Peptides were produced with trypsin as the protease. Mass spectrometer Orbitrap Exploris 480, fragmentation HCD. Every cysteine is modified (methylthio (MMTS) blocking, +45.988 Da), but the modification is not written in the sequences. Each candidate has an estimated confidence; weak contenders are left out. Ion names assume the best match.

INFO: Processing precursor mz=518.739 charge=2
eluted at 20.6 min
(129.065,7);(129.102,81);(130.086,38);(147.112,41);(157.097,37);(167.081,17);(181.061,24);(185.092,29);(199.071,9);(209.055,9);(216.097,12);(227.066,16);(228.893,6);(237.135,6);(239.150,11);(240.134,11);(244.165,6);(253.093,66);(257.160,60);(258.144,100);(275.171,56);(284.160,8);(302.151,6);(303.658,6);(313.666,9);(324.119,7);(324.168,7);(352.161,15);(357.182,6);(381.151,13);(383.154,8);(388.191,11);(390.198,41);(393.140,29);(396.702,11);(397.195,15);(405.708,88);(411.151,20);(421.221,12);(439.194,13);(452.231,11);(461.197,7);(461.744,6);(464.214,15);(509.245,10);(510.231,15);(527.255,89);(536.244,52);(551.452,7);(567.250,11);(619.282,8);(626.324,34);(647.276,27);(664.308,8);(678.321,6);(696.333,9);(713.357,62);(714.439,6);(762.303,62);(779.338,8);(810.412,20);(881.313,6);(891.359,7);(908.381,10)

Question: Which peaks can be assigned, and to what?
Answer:
- y1 +K, 147.112
- y2 +Q, 275.171
- y3 +D, 390.198
- y4 +H, 527.255
- y5 +V, 626.324
- y5²⁺, 313.666
- y6 +S, 713.357
- y6²⁺, 357.182
- y7 +P, 810.412
- y7²⁺, 405.708
- b2 +(-17.03)-QD, 227.066
- b3 +P, 324.119
- b4 +S, 411.151
- b6 +VH, 647.276
- b7 +D, 762.303
- y1-H2O, 129.102
- y1-NH3, 130.086
- y2-H2O, 257.160
- y2-NH3, 258.144
- y4-H2O, 509.245
- y6-NH3, 696.333
- y7-H2O²⁺, 396.702
- y7-NH3²⁺, 397.195
- b2-H2O, 209.055
- b4-H2O, 393.140
- a2, 199.071
- a4, 383.154
- a6, 619.282
- int. PS-CO, 157.097
- int. PS-H2O, 167.081
- int. PS, 185.092
- int. VH, 237.135
- int. HD, 253.093
- int. PSV, 284.160
- int. SVH, 324.168
- int. VHD, 352.161
- int. HDQ, 381.151
- int. PSVH, 421.221
- int. SVHD, 439.194
- int. PSVHD, 536.244
- int. PSVHDQ, 664.308

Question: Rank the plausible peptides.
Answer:
1) (-17.03)-QDPSVHDQK | 0.99

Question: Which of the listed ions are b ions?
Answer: b2, b3, b4, b6 and b7.

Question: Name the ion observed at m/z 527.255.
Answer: The ion observed at m/z 527.255 is y4. It represents the last 4 residues (HDQK), charge 1+.